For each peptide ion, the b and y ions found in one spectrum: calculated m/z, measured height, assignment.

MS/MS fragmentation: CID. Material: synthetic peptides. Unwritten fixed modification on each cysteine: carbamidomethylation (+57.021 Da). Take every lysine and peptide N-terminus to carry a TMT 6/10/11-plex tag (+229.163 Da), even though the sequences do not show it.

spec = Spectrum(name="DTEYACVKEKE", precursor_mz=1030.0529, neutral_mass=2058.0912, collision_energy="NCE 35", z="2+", mz_array=np.array([345.20, 446.24, 505.32, 545.85, 575.29, 625.86, 634.36, 661.38, 713.38, 738.35, 742.91, 777.90, 807.43, 809.39, 857.96, 956.53, 969.42, 991.62, 1068.49, 1090.69, 1250.72, 1321.76, 1425.74, 1484.82, 1554.79, 1613.86, 1714.91]), intensity_array=np.array([6, 4, 12, 2, 19, 4, 7, 4, 4, 14, 18, 6, 4, 13, 100, 48, 11, 21, 6, 9, 15, 17, 9, 15, 11, 3, 8]), annotation=["b1", "b2", "y2", "y5^2", "b3", "y6^2", "y3", "y7^2", "b8^2", "b4", "y8^2", "b9^2", "y9^2", "b5", "y10^2", "b10^2", "b6", "y4", "b7", "y5", "y6", "y7", "b8", "y8", "b9", "y9", "y10"])

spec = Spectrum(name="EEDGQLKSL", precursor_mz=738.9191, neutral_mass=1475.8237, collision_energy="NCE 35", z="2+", mz_array=np.array([359.21, 488.26, 576.39, 603.28, 629.86, 660.30, 673.37, 689.48, 788.36, 817.53, 874.56, 901.45, 989.58, 1118.63]), intensity_array=np.array([11, 14, 12, 100, 62, 11, 47, 9, 9, 2, 87, 10, 14, 11]), annotation=["b1", "b2", "y3", "b3", "b7^2", "b4", "b8^2", "y4", "b5", "y5", "y6", "b6", "y7", "y8"])

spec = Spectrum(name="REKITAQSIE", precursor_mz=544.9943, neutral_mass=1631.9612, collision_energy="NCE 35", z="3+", mz_array=np.array([258.16, 261.14, 348.18, 386.27, 436.79, 476.24, 493.33, 515.31, 559.83, 579.37, 643.40, 686.92, 743.46]), intensity_array=np.array([1, 6, 3, 7, 6, 6, 9, 10, 1, 9, 73, 100, 58]), annotation=["b2^2", "y2", "y3", "b1", "b3^2", "y4", "b4^2", "b2", "y8^2", "b6^2", "b7^2", "b8^2", "b9^2"])

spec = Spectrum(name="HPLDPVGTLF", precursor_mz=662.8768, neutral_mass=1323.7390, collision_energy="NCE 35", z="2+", mz_array=np.array([279.17, 367.23, 380.22, 395.23, 437.24, 444.76, 473.27, 523.80, 536.31, 577.37, 580.34, 633.36, 692.39, 748.39, 888.51, 945.54, 958.52, 1046.58]), intensity_array=np.array([13, 20, 13, 7, 3, 20, 33, 93, 47, 20, 100, 43, 77, 10, 43, 13, 27, 17]), annotation=["y2", "b1", "y3", "b5^2", "y4", "b6^2", "b7^2", "b8^2", "y5", "b3", "b9^2", "y6", "b4", "y7", "b6", "b7", "y9", "b8"])